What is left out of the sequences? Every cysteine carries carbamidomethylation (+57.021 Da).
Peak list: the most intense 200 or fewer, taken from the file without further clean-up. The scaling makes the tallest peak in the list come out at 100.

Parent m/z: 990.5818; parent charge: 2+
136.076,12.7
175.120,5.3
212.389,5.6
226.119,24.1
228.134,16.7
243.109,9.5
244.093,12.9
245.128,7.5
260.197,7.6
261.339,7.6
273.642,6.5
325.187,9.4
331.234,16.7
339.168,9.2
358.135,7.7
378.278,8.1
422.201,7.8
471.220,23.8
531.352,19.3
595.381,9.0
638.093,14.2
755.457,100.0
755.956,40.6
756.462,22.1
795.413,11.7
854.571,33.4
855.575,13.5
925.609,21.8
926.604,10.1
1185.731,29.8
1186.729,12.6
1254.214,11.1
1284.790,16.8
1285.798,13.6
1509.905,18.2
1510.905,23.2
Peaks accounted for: 260.20 -> y2+ +LK, 331.23 -> y3+ +A, 531.35 -> y5+ +SI, 854.57 -> y8+ +PLI, 925.61 -> y9+ +A, 1185.73 -> y11+ +M[Oxidation]L, 1284.79 -> y12+ +V, 1509.91 -> y14+ +PQ, 755.46 -> y14++, 228.13 -> b2+ +IN, 471.22 -> b4+ +QD, 339.17 -> b3-NH3+, 226.12 -> PQ internal, 243.11 -> NQ internal, 244.09 -> QD internal, 325.19 -> PQV internal, 358.14 -> NQD internal, 595.38 -> PLISIA internal, 755.96 -> y14++ isotope, 756.46 -> y14++ 2nd isotope, 855.58 -> y8+ isotope, 926.60 -> y9+ isotope, 1186.73 -> y11+ isotope, 1285.80 -> y12+ isotope, 1510.91 -> y14+ isotope
Proposed peptide: INQDPQVM[Oxidation]LAPLISIALK - fairly confident
Mods: oxidation on M8
Elemental formula: C89H154N22O26S
Monoisotopic mass: 1979.1125 Da
Error: +18.4 ppm
Matched intensity: 84%
Bond coverage: 9 of 17
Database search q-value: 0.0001
From protein: Phosphoglucomutase-1 (Pgm1, Q9D0F9)
Taxon: Mus musculus
Residues the ladder does not order: I1-N2, Q3-D4, P5-Q6, M8-L9, P11-I13, S14-I15, L17-K18

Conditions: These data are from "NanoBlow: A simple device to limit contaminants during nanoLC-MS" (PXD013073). Taxonomy: Mus musculus. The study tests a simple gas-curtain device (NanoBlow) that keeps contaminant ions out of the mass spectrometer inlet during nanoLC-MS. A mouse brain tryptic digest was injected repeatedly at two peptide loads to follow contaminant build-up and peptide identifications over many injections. Sample conditions: material: brain tryptic digest; dose: 100 ng peptide injected. The enzyme used for digestion was trypsin. For these measurements the instrument was Q Exactive and fragmentation was done by HCD.